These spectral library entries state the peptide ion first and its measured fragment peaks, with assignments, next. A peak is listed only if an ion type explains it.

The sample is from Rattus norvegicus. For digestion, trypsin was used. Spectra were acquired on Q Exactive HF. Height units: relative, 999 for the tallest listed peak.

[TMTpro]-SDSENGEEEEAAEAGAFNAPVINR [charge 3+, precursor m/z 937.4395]
120.081	41	imm F
143.081	35	internal-AA
175.119	89	y1
187.071	50	internal-GE
197.128	32	internal-PV
201.087	97	internal-EA
241.082	136	internal-EE-H2O
259.092	281	internal-EE
272.124	53	internal-EAA
272.135	37	y2-NH3
289.162	107	y2
312.119	35	internal-EEA-H2O
330.130	42	internal-EEA
333.156	30	internal-AFN
370.124	94	internal-EEE-H2O
388.135	89	internal-EEE
392.246	41	b1
402.246	68	y3
507.273	132	b2
581.340	70	y5-NH3
594.305	137	b3
598.367	478	y5
669.404	225	y6
705.338	72	b4-H2O
723.348	408	b4
766.421	43	y7-NH3
783.447	341	y7
820.366	32	b5-NH3
837.390	396	b5
876.396	38	b6-H2O
894.412	363	b6
913.489	31	y8-NH3
930.515	492	y8
995.460	67	a7
1001.553	263	y9
1006.430	200	b7-NH3
1023.454	870	b7
1041.548	66	y10-NH3
1058.574	999	y10
1112.586	41	y11-NH3
1129.611	537	y11
1134.481	172	b8-H2O
1152.498	592	b8
1241.637	61	y12-NH3
1258.654	308	y12
1263.524	168	b9-H2O
1281.540	385	b9
1329.691	237	y13
1392.568	145	b10-H2O
1400.728	112	y14
1410.583	349	b10
1463.602	72	b11-H2O
1481.620	251	b11
1529.768	31	y15
1552.656	104	b12
Est. probability: 0.99

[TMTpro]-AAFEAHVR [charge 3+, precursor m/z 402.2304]
110.071	711	imm H
120.081	999	imm F
158.092	26	y1-NH3
175.119	266	y1
181.108	29	internal-AH-CO
206.127	199	y3^2
209.103	109	internal-AH
209.139	35	internal-HV-CO
237.135	42	internal-HV
241.645	79	y4^2
249.123	35	internal-FE-CO
257.161	29	y2-NH3
274.187	206	y2
277.118	24	internal-FE
305.214	167	cleaved tag
308.171	35	internal-AHV
320.135	43	internal-EAH-H2O
338.146	50	internal-EAH
348.256	80	a1
376.251	488	b1
394.220	67	y3-NH3
411.246	266	y3
419.294	85	a2
447.288	810	b2
465.257	49	y4-NH3
482.283	468	y4
566.362	92	a3
593.315	186	y5-H2O
594.299	22	y5-NH3
594.356	301	b3
611.326	370	y5
695.405	32	a4
723.399	159	b4
758.394	157	y6
794.437	44	b5
829.431	151	y7
Est. probability: 0.99

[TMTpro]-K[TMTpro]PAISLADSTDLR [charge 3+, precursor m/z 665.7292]
175.119	189	y1
271.176	54	y2-NH3
288.203	999	y2
305.214	134	cleaved tag
591.310	374	y5
706.337	59	y6
709.521	143	a1
737.516	353	b1
777.373	102	y7
890.455	60	y8
905.606	148	b3
977.490	231	y9
990.695	41	a4
1018.690	148	b4
1087.713	48	b5-H2O
1090.574	84	y10
1105.723	174	b5
1161.612	51	y11
1218.807	90	b6
1258.664	938	y12
1289.844	83	b7
1689.964	85	b11-H2O
1707.977	303	b11
1995.172	797	parent
Est. probability: 0.99